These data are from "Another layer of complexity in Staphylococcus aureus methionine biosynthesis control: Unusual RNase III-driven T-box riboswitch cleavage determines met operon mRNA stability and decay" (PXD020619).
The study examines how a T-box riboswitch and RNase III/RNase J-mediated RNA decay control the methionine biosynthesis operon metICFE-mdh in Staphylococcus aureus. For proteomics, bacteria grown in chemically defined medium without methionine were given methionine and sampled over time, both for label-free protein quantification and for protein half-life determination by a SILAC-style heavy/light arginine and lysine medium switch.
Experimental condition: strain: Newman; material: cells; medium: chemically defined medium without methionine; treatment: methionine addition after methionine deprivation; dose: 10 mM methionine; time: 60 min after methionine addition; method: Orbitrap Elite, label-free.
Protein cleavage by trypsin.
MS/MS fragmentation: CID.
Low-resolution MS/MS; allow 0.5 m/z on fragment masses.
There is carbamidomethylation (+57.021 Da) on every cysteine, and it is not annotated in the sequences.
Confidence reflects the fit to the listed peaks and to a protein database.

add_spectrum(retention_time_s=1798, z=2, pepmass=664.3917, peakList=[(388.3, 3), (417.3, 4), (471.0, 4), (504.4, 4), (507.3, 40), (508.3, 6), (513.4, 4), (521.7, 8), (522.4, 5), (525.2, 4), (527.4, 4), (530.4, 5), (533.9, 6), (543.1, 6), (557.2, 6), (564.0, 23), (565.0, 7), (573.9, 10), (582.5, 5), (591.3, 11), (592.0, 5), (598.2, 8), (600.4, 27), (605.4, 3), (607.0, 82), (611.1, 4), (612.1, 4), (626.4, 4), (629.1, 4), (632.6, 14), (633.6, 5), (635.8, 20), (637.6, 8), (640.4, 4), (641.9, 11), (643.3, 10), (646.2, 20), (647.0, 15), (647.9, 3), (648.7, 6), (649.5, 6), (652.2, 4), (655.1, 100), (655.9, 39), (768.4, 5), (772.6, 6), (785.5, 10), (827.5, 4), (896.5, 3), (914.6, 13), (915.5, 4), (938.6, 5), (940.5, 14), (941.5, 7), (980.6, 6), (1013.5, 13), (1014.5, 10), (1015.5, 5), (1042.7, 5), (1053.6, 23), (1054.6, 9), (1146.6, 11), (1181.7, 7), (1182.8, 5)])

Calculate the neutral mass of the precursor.
(m/z − 1.00728) × 2 = 1326.769 Da.

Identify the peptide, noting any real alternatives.
DGIKEHFILKK, probability 99%

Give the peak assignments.
parent-H2O++	655.1
y10++	607.0
b9	1053.6
b8	940.5
y7	914.6
b10++	591.3
y6	785.5
b9 isotope	1054.6
b10	1181.7
b8 isotope	941.5
y8	1042.7
b10 isotope	1182.8
y7 isotope	915.5
b5-H2O	525.2
b7	827.5
y7-H2O	896.5
y3	388.3